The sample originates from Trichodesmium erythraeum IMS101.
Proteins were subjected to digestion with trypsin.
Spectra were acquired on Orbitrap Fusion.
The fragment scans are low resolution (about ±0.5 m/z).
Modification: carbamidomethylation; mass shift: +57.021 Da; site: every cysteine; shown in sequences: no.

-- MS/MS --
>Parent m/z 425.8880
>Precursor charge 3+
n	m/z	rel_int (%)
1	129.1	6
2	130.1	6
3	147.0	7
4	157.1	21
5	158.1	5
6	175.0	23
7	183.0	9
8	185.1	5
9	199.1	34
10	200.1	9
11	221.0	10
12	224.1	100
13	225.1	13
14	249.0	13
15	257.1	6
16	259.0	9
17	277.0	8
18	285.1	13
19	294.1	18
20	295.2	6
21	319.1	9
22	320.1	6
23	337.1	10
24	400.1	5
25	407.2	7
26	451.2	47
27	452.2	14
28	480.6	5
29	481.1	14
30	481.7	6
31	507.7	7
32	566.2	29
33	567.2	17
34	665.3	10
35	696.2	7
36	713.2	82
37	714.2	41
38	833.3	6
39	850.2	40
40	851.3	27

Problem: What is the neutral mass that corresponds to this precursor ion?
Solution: Evaluating 3 × (m/z − 1.00728) gives 1274.642 Da.

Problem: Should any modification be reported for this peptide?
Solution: Modifications to report: none.

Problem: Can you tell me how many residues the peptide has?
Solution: 10 residues in total.

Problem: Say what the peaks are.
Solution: 157.1 y(1)-H2O, 175.0 y(1), 199.1 a(2), 451.2 y(3), 452.2 y(3) isotope, 480.6 y(7)-H2O²⁺, 566.2 y(4), 696.2 y(5)-NH3, 713.2 y(5), 714.2 y(5) isotope, 833.3 y(6)-NH3, 850.2 y(6), 851.3 y(6) isotope

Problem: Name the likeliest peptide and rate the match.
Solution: LIAQHFDFER (prob. 0.99)